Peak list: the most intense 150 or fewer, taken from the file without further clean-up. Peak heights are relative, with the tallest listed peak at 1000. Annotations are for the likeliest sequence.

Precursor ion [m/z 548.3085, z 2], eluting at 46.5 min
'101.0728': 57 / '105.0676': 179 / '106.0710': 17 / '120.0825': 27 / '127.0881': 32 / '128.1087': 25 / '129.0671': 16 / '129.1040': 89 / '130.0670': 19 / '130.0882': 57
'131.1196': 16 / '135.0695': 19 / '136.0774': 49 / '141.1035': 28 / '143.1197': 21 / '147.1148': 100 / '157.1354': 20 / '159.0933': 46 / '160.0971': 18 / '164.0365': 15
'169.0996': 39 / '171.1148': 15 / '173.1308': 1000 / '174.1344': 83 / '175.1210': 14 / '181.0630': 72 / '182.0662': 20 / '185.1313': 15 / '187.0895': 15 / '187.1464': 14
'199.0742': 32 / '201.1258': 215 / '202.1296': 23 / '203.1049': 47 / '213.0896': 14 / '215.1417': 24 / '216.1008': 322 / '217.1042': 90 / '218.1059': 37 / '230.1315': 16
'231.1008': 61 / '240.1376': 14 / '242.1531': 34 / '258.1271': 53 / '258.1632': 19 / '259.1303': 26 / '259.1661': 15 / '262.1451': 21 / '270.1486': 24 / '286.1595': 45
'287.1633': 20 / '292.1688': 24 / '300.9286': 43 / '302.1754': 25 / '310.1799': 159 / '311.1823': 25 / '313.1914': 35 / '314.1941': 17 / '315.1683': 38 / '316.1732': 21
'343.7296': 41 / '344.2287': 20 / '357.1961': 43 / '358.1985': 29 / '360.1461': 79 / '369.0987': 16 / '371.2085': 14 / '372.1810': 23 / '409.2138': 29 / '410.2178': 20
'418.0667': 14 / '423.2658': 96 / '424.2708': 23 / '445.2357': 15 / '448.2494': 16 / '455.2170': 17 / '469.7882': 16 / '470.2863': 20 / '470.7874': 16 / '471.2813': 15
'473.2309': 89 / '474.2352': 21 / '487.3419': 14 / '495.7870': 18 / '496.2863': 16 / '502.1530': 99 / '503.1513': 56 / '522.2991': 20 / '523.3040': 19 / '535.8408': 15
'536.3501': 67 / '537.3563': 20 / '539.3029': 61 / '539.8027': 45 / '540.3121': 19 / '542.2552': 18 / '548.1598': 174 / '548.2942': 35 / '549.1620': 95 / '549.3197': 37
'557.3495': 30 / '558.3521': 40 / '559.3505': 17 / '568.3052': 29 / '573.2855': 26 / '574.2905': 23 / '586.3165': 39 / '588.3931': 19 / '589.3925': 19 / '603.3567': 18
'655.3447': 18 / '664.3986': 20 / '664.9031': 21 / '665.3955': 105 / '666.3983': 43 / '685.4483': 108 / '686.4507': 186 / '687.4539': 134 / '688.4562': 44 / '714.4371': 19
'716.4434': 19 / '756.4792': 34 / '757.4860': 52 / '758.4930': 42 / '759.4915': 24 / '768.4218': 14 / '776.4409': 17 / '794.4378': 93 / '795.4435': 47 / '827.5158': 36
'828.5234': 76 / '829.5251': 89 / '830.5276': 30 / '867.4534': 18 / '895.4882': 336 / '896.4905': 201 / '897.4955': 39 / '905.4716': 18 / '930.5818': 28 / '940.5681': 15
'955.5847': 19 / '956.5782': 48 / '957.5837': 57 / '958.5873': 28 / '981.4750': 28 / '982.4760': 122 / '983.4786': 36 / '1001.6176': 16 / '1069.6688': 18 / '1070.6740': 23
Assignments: 129.1040 y1-H2O+; 130.0882 y1-NH3+; 136.0774 imm(Y); 147.1148 y1+; 173.1308 a2+; 174.1344 a2+ isotope; 187.1464 int. LT-CO; 201.1258 b2+; 202.1296 b2+ isotope; 203.1049 int. TE-CO; 213.0896 int. TE-H2O; 215.1417 int. LT; 231.1008 int. TE; 292.1688 y2-H2O+; 302.1754 b3+; 310.1799 y2+; 311.1823 y2+ isotope; 360.1461 int. TEE; 372.1810 int. EEI; 423.2658 y3+; 424.2708 y3+ isotope; 448.2494 y7++; 473.2309 int. LTEE; 474.2352 int. LTEE isotope; 495.7870 y8-H2O++; 496.2863 y8-H2O++ isotope; 536.3501 y4+; 537.3563 y4+ isotope; 539.3029 parent-H2O++; 539.8027 parent-H2O++ isotope; 542.2552 b5-H2O+; 655.3447 b6-H2O+; 665.3955 y5+; 666.3983 y5+ isotope; 768.4218 b7-H2O+; 794.4378 y6+; 795.4435 y6+ isotope; 895.4882 y7+; 896.4905 y7+ isotope; 897.4955 y7+ 2nd isotope
Sequences that fit: {"SLTEEILYK": "confident, 99%"}
Modifications: none
Molecular formula: C50H82N10O17
Theoretical neutral mass: 1094.5859 Da
Error: +15.1 ppm
Matched intensity: 45%
Cleavages seen: 7 of 8
Measured neutral mass: 1094.602 Da
Order taken from the database: S1-L2
Likely co-fragmented peptide: SQVWALQAAPTALRK (3+, m/z 547.32): 216.1008 b2+; 315.1683 b3+; 487.3419 y4+; 588.3931 y5+; 685.4483 y6+; 756.4792 y7+; 827.5158 y8+; 955.5847 y9+

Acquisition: Recorded for this sample: material: bacterial cells; medium: meat simulation medium; time: exponential growth phase. Proteolysis was carried out with trypsin. How were the spectra acquired? On Q Exactive HF-X, using HCD.